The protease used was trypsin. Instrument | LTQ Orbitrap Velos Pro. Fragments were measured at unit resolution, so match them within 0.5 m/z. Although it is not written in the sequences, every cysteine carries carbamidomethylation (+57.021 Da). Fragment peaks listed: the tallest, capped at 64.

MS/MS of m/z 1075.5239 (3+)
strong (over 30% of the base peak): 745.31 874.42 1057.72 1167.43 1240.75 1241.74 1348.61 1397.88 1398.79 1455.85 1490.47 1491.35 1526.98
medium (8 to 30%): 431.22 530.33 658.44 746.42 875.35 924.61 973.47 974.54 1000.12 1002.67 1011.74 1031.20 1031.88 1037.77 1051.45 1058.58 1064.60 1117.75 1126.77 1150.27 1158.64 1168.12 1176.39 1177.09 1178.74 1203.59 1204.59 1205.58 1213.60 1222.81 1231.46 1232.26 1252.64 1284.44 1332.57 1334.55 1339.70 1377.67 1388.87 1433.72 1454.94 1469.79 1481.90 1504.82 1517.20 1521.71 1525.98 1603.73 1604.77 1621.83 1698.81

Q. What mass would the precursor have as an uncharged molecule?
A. The expression (m/z − 1.00728) × 3 evaluates to 3223.550 Da.

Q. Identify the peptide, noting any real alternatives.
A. DPLKPEVTFADYQVTSTEETVESQVNAAR, secure

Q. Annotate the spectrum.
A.
431.22: y4
530.33: y5
658.44: y6
745.31: y7
746.42: y7 13C
874.42: y8
875.35: y8 13C
973.47: y9
974.54: y9 13C
1002.67: b18-18^2
1011.74: b18^2
1117.75: b20-18^2
1126.77: b20^2
1176.39: b21^2
1203.59: y11
1204.59: y11 13C
1213.60: b11
1240.75: b22^2
1284.44: b23^2
1332.57: y12
1348.61: b24^2
1388.87: b25-18^2
1397.88: b25^2
1433.72: y13
1454.94: b26^2
1490.47: b27^2
1504.82: b13
1517.20: b28-17^2 or b28-18^2
1525.98: b28^2
1603.73: b14 or y15-18
1621.83: y15

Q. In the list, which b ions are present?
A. b11, b13, b18, b20, b21, b22, b23, b24, b25, b26, b27 and b28.

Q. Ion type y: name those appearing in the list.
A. y4, y5, y6, y7, y8, y9, y11, y12, y13 and y15.

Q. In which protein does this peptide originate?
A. Conserved membrane protein of uncharacterized function (ERS007681_03043, A0A654TBS8), residues 284 to 312; number of other genes with the same peptide: 3.